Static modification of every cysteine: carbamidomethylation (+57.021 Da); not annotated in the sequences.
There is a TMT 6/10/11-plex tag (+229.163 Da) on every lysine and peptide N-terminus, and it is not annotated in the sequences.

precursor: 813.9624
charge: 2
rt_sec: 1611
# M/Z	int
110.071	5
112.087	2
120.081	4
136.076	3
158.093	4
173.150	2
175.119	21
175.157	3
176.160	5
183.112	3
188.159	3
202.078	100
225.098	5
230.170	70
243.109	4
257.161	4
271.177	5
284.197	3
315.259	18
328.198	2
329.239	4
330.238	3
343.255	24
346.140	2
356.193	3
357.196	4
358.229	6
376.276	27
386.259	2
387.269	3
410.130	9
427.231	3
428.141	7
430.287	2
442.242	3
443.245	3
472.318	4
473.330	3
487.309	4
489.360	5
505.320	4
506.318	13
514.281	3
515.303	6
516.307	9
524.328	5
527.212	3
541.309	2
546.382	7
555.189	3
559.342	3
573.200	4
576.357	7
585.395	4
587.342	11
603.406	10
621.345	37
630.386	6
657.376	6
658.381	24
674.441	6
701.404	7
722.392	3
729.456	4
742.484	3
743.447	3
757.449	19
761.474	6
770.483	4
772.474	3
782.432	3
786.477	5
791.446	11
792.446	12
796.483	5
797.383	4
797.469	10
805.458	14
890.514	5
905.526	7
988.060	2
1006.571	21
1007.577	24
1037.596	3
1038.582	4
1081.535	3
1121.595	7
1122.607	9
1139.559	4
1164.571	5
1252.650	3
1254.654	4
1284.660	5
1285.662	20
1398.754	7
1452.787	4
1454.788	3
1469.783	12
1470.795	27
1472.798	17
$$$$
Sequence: IYN[Deamidated]TGSSAGGLK (prob. 99%)
PTMs: deamidation on N3; Elemental formula: C66[13C]8H121N15[15N]2O23; Calculated monoisotopic mass: 1625.9030 Da; Share of listed intensity explained: 35%; Backbone bonds with an ion: 10 of 11; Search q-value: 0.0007; Observed mass: 1625.910 Da; Stretches of unproven order: G5-S6
Fragment matches: 136.076 (imm. Y), 230.170 (intact tag), 315.259 (a1), 343.255 (b1), 376.276 (y1), 489.360 (y2), 506.318 (b2), 546.382 (y3), 585.395 (y4-H2O), 603.406 (y4), 621.345 (b3), 674.441 (y5), 722.392 (b4), 761.474 (y6), 905.526 (y8), 1006.571 (y9), 1007.577 (y9 13C), 1081.535 (b9), 1121.595 (y10), 1122.607 (y10 13C), 1284.660 (y11)

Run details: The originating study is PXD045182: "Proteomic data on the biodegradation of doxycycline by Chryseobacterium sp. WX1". The sample was obtained from Chryseobacterium sp. P567. Recorded for this sample: strain: WX1; material: cells; time: 24 h; medium: doxycycline degradation medium. The peptides result from digestion with trypsin. Fragmentation was carried out by HCD, with Orbitrap Exploris 480 as the instrument.